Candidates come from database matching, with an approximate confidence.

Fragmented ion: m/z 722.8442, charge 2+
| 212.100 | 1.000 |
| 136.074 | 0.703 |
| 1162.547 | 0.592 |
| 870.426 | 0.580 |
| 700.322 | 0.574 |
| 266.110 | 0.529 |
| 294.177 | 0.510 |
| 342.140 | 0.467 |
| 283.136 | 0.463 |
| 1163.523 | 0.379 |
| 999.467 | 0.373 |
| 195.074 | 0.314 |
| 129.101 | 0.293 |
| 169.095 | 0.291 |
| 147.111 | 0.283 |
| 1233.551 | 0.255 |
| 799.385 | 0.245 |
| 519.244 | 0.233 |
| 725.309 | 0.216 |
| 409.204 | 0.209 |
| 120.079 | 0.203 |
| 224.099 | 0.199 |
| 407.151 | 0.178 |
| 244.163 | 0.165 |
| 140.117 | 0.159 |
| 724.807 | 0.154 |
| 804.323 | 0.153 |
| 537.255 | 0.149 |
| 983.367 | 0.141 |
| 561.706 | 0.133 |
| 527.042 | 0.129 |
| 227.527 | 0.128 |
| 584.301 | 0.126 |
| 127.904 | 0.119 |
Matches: {"NPAYEAVYQDFK": "very high, 99%"}
Molecular formula: C67H93N15O21 | Calculated monoisotopic mass: 1443.6670 Da | Cleavages seen: 10 of 11 | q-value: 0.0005 | Measured neutral mass: 1443.674 Da | Order not fixed by the main ion series: N1-P2
Labelled peaks:
| 212.100 | 1.000 | = b2
| 136.074 | 0.703 | = imm Y
| 1162.547 | 0.592 | = unassigned
| 870.426 | 0.580 | = y7
| 700.322 | 0.574 | = y5
| 266.110 | 0.529 | = b3-NH3
| 294.177 | 0.510 | = y2
| 342.140 | 0.467 | = unassigned
| 283.136 | 0.463 | = b3
| 1163.523 | 0.379 | = unassigned
| 999.467 | 0.373 | = y8
| 195.074 | 0.314 | = b2-NH3
| 129.101 | 0.293 | = y1-H2O
| 169.095 | 0.291 | = int. PA
| 147.111 | 0.283 | = y1
| 1233.551 | 0.255 | = unassigned
| 799.385 | 0.245 | = y6
| 519.244 | 0.233 | = unassigned
| 725.309 | 0.216 | = unassigned
| 409.204 | 0.209 | = y3
| 120.079 | 0.203 | = imm F
| 224.099 | 0.199 | = unassigned
| 407.151 | 0.178 | = int. YQD
| 244.163 | 0.165 | = unassigned
| 140.117 | 0.159 | = unassigned
| 724.807 | 0.154 | = unassigned
| 804.323 | 0.153 | = unassigned
| 537.255 | 0.149 | = y4
| 983.367 | 0.141 | = unassigned
| 561.706 | 0.133 | = unassigned
| 527.042 | 0.129 | = unassigned
| 227.527 | 0.128 | = unassigned
| 584.301 | 0.126 | = unassigned
| 127.904 | 0.119 | = unassigned

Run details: Conditions of this sample: organism: Nicotiana benthamiana. The proteins underwent trypsin digestion. For these measurements the instrument was Orbitrap Exploris 480 and fragmentation was done by HCD.